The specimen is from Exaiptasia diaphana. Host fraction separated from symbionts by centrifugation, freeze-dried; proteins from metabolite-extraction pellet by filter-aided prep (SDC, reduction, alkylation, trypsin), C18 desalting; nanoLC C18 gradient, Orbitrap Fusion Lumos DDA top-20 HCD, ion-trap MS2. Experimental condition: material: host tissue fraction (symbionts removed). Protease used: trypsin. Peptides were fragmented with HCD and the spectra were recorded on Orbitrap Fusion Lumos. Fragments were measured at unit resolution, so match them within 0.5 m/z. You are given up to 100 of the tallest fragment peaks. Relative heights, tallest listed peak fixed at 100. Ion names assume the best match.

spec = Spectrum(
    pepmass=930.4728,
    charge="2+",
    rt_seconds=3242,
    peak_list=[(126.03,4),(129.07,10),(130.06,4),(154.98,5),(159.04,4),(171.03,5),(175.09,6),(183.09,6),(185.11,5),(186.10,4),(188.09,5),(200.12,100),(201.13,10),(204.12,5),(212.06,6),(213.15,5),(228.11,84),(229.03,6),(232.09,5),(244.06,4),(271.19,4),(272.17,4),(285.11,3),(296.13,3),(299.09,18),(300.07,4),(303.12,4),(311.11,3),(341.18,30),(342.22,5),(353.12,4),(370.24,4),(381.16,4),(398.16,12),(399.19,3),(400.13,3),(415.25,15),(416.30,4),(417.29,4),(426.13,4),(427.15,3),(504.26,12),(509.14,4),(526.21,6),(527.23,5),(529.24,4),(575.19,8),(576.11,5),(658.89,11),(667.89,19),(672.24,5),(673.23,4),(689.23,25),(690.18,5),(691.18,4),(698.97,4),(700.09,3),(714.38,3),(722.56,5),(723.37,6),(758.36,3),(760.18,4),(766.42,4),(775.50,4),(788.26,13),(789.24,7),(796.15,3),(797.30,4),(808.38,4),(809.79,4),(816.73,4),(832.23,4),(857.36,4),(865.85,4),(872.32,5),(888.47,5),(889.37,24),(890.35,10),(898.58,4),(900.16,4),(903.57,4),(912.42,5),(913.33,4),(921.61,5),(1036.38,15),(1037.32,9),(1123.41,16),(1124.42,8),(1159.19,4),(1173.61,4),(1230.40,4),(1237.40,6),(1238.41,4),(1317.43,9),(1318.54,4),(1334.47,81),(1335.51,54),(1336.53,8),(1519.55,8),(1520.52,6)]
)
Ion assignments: y1+ 175.09; y2+ 232.09; y3+ 303.12; y5+ 504.26; y6+ 575.19; y7+ 689.23; y8+ 788.26; y9+ 889.37; y10+ 1036.38; y11+ 1123.41; y12+ 1237.40; y13+ 1334.47; y13++ 667.89; y15+ 1519.55; b1+ 129.07; b2+ 228.11; b3+ 341.18; b4+ 398.16; b5+ 526.21; y3-H2O+ 285.11; y7-NH3+ 672.24; y9-NH3+ 872.32; y13-NH3+ 1317.43; y13-H2O++ 658.89; b5-NH3+ 509.14; a2+ 200.12; a4+ 370.24; y7+ iso1 690.18; y8+ iso1 789.24; y9+ iso1 890.35; y10+ iso1 1037.32; y11+ iso1 1124.42; y12+ iso1 1238.41; y13-NH3+ iso1 1318.54; y13+ iso1 1335.51; y15+ iso1 1520.52
Candidate peptides: {"(cam)-AVLGQPNSFTVNASNAGR": 0.85}
Mods: carbamidomethylation on the N-terminus
Calculated mass: 1858.9286 Da
Bond coverage: 16 of 17
Taxon: Exaiptasia diaphana